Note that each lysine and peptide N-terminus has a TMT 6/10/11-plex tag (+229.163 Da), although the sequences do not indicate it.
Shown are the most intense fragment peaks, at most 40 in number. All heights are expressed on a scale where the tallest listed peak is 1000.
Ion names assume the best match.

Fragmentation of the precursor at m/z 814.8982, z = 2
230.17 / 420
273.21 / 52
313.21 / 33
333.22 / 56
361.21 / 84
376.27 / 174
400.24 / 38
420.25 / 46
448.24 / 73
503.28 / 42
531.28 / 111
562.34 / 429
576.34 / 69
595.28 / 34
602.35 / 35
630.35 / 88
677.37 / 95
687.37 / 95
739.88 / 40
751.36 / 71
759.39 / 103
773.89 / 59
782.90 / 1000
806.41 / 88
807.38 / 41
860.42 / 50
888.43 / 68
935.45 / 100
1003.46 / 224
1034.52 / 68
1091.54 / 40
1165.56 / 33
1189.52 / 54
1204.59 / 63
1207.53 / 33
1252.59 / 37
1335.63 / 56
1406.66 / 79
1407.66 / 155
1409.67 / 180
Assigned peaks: 376.27 = y1 +K, 562.34 = y3 +GE, 677.37 = y4 +D, 806.41 = y5 +E, 935.45 = y6 +E, 1034.52 = y7 +V, 361.21 = b1 +M, 448.24 = b2 +S, 595.28 = b3 +M[Oxidation], 1204.59 = y9-CH4SO, 531.28 = b3-CH4SO, 630.35 = b4-CH4SO, 759.39 = b5-CH4SO, 888.43 = b6-CH4SO, 1003.46 = b7-CH4SO, 1189.52 = b9-CH4SO, 333.22 = a1, 420.25 = a2, 782.90 = parent-CH4SO^2, 230.17 = whole tag
Possible peptides:
1. MSM[Oxidation]VEEDGEK (confidence 0.60)
2. M[Oxidation]SMVEEDGEK (confidence 0.35)
Localization is not certain.
Protein's organism: Drosophila melanogaster; Observed mass: 1627.782 Da

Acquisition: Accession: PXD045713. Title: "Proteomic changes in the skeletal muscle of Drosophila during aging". Species of origin: Drosophila melanogaster. The sample: run type: fraction series; strain: w1118; material: thorax (skeletal muscle), male; mixed conditions: age 1 week and 8 weeks; fraction: 6. Peptides were produced with trypsin as the protease. Data were collected with HCD fragmentation on Orbitrap Fusion.